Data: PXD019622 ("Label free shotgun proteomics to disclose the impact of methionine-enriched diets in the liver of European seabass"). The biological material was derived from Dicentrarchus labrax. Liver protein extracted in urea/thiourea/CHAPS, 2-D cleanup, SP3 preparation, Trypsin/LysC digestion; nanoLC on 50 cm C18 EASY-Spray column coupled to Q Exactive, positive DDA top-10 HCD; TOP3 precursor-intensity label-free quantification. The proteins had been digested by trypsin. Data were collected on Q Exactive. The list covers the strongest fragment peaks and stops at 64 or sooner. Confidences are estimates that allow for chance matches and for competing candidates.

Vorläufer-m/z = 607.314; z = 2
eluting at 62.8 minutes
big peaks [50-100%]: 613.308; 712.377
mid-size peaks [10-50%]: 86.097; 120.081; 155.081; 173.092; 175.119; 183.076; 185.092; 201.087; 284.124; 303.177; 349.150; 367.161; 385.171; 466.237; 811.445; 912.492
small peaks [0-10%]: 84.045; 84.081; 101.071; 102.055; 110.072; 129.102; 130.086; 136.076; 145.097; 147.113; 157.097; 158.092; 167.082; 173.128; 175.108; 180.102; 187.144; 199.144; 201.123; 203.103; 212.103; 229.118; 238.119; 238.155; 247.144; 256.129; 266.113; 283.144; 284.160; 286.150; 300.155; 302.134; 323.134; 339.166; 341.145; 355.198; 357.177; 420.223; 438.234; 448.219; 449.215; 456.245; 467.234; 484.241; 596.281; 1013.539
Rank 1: EATTVVFYGAR
Confidence: 99%
Mods: none; Elemental formula: C55H84N14O17; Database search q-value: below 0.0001; Protein's organism: Dicentrarchus labrax
Fragment annotation: 84.045 imm(E-H2O); 102.055 a1; 120.081 imm(F); 136.076 imm(Y); 158.092 y1-NH3; 173.092 a2; 173.128 internal TV-CO; 175.108 internal TT-CO; 175.119 y1; 183.076 b2-H2O; 185.092 internal TT-H2O; 199.144 internal VV; 201.087 b2; 201.123 internal TV; 203.103 internal TT; 247.144 internal VF; 284.124 b3-H2O; 286.150 y3-NH3; 302.134 b3; 303.177 y3; 385.171 b4-H2O; 449.215 y4-NH3; 466.237 y4; 484.241 b5-H2O; 596.281 y5-NH3; 613.308 y5; 712.377 y6; 811.445 y7; 912.492 y8; 1013.539 y9